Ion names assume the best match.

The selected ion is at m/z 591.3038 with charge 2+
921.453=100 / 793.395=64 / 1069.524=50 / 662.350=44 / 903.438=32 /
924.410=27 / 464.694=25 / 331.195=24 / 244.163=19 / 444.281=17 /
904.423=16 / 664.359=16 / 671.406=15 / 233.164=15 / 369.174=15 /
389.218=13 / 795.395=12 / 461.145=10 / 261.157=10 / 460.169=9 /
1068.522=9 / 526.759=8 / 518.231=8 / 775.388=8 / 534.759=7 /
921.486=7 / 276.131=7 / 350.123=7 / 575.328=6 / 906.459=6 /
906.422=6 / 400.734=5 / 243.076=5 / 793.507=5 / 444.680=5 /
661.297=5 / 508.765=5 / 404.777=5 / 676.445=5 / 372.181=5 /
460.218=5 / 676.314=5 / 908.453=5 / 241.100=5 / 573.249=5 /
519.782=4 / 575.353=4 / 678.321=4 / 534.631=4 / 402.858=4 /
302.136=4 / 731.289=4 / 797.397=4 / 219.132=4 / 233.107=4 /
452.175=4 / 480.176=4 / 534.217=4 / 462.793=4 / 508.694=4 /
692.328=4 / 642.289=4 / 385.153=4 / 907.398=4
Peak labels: 233.164 a2 | 244.163 y2 | 261.157 b2 | 331.195 y3 | 350.123 internal MSM | 389.218 b3 | 444.281 y4 | 534.759 y9++ | 575.328 y5 | 662.350 y6 | 775.388 y7-H2O | 793.395 y7 | 903.438 y8-H2O | 904.423 y8-NH3 | 921.453 y8 | 1068.522 y9
Match: IFQMSMLSPK
Estimated probability: 99%
Elemental formula: C53H88N12O14S2; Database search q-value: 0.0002; Species: Caulobacter vibrioides; Cleavage: one end was not made by the enzyme; Order taken from the database: P9-K10

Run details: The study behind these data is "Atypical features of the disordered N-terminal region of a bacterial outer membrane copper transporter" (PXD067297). The sample analysed here came from Caulobacter vibrioides NA1000. Sample details: strain: NA1000; medium: PYE. Proteins were digested with trypsin. The instrument in this experiment was timsTOF Pro.